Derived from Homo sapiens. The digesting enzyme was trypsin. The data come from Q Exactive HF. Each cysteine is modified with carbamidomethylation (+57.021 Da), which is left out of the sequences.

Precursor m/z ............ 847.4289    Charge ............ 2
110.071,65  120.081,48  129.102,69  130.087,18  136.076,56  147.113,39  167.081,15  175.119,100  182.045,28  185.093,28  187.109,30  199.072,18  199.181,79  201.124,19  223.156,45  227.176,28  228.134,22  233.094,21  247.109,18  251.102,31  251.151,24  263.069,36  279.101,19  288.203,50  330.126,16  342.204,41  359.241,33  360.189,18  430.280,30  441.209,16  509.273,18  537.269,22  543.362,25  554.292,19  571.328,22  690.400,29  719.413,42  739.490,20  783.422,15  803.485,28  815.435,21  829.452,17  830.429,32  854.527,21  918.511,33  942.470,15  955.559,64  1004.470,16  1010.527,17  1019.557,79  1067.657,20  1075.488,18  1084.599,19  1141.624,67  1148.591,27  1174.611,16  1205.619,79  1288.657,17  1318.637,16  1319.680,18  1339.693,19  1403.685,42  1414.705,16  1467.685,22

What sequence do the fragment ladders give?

For precursor m/z 847.4289 and charge 2+: neutral mass 1692.843 Da.

y-ion ladder, read starting at the C-terminus, from H2O plus a proton (19.018):
y1 175.119: +156.101 = R
y2 288.203: +113.084 = L/I
y3 359.241: +71.038 = A
y4 430.280: +71.039 = A
y5 543.362: +113.082 = L/I
y6 690.400: +147.038 = M(+15.99)
y7 803.485: +113.085 = L/I
y8 918.511: +115.026 = D
y9 1019.557: +101.046 = T
y10 1148.591: +129.034 = E
y11 1205.619: +57.028 = G
y13 1467.685: +262.066 = possibly D + M(+15.99), or M + M (order not shown)
From the final y ion to the full peptide (MH+): 226.17 = maybe L/I + L/I

b series, N-terminal end first, starting from the mass of a proton (1.007):
b2 227.176: +226.169 = maybe L/I + L/I
b3 342.204: +115.028 = D
b 1004.470: +662.266 = a gap, not read here

Given the precursor mass, the b ion at 342.204 and the y ion at 1205.619 break bonds that are 147.03 apart: M(+15.99)

What the steps support is {226.169}DM(ox)GETDLM(ox)LAALR; they leave the rest open. Leu and Ile weigh the same, so both are written L.

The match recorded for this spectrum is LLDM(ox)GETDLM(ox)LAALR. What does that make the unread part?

- LL: calculated 226.168, observed 226.169
Its calculated mass is 1692.843 Da, and the precursor gives 1692.843.

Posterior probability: 0.99
Fragment annotation: y1 = 175.12; a2 = 199.18; b2 = 227.18; y2 = 288.20; b3 = 342.20; y3 = 359.24; y4 = 430.28; y5 = 543.36; y6 = 690.40; y7 = 803.49; prec-CH4SO++ = 815.44; y8 = 918.51; y9-CH4SO = 955.56; b9 = 1004.47; y9 = 1019.56; y10-CH4SO = 1084.60; y11-CH4SO = 1141.62; y10 = 1148.59; y11 = 1205.62; y12-CH4SO = 1288.66; y13-CH4SO = 1403.69; y13 = 1467.69